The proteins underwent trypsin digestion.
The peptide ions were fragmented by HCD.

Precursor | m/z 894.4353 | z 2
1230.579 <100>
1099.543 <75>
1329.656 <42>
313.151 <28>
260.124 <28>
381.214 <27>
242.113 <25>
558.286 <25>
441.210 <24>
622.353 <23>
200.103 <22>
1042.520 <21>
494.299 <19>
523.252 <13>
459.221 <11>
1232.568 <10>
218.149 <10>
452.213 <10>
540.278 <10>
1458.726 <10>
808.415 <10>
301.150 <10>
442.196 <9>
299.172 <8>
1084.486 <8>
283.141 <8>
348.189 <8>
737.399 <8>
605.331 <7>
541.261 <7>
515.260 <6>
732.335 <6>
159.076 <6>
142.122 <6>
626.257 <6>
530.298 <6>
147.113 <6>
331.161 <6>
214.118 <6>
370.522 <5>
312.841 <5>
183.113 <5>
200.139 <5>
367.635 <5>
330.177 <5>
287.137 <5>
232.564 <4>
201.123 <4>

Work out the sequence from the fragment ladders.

Precursor m/z 894.4353, charge 2+, neutral mass 1786.856 Da.

From a start of water plus a proton (19.018), the y ions read from the C-terminal end:
y1 147.113: +128.095 = K
y2 218.149: +71.036 = A
y3 381.214: +163.065 = Y
y4 494.299: +113.085 = L/I
y5 622.353: +128.054 = Q
y ion 808.415: +186.062 = possibly W, or A + D, or E + G
y ion 1042.520: +234.105 = possibly A + Y, or F + S, or H + P
y ion 1099.543: +57.023 = G
y ion 1230.579: +131.036 = M
y ion 1329.656: +99.077 = V
How far from the last y ion to MH+? 458.21 = a gap, left open

The b-ion series, read from the N-terminus, with a start of 1.007 (one proton):
b2 159.076: +158.069 = possibly A + S, or G + T
b3 260.124: +101.048 = T
b4 331.161: +71.037 = A
b5 459.221: +128.060 = Q
b6 558.286: +99.065 = V

Together the steps give [158.069 Da]TAQVMG[234.105 Da][186.062 Da]QLYAK, with each open stretch written as its mass. Mass does not tell L from I, so L stands for either.

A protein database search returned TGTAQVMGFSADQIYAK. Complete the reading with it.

158.069: TG, 158.069 by calculation
234.105: FS, 234.100 by calculation
186.062: AD, 186.064 by calculation
Peptide mass: 1786.856 Da (calculated).

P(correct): 99%
Identified fragments: y1 at 147.113, b2 at 159.076, int. AQ at 200.103, y2-H2O at 200.139, y2-NH3 at 201.123, y2 at 218.149, b3-H2O at 242.113, b3 at 260.124, int. TAQ-H2O at 283.141, int. AQV at 299.172, int. TAQ at 301.150, b4-H2O at 313.151, b4 at 331.161, int. IYA at 348.189, y3 at 381.214, b5-H2O at 441.210, b5-NH3 at 442.196, b5 at 459.221, y4 at 494.299, b6-H2O at 540.278, b6-NH3 at 541.261, b6 at 558.286, y5-NH3 at 605.331, y5 at 622.353, y7 at 808.415, y9 at 1042.520, y10 at 1099.543, y11 at 1230.579, y12 at 1329.656